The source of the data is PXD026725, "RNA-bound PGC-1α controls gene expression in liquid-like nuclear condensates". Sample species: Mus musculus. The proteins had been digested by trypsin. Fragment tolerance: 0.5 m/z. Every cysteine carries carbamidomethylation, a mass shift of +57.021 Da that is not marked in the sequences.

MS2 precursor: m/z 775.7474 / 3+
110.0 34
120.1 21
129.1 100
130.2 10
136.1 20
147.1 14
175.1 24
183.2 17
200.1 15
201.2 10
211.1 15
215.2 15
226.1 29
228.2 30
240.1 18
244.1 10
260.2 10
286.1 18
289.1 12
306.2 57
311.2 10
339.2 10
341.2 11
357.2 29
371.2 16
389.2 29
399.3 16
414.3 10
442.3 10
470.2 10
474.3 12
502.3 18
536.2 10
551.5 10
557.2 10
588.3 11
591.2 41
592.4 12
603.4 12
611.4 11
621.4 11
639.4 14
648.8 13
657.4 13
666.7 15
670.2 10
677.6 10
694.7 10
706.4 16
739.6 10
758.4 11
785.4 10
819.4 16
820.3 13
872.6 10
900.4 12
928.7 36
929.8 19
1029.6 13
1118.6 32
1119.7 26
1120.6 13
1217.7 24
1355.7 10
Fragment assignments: 306.2 is y2 | 591.2 is y5 | 928.7 is y16^2+ | 110.0 is Imm-H | 1118.6 is y10 | 228.2 is b2 | 357.2 is b3 | 1119.7 is y10 iso1 | 175.1 is y1 | 1217.7 is y11 | 136.1 is Imm-Y | 706.4 is y6 | 819.4 is y7 | 211.1 is b2-17 or y3^2+ | 592.4 is y5 iso1 | 289.1 is y2-17 | 339.2 is b3-18 | 442.3 is a4 | 470.2 is b4
ID: VKEIPQYLHVGEIIDGIDMR
Chance of being right: 99%
Other possibilities: -
PTMs: none | Precursor error: +0.2 ppm | Bond coverage: 10 of 19 | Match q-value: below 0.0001 | Protein: Cell surface hyaluronidase (Cemip2, Q5FWI3) | Taxon: Mus musculus | Measured neutral mass: 2324.220 Da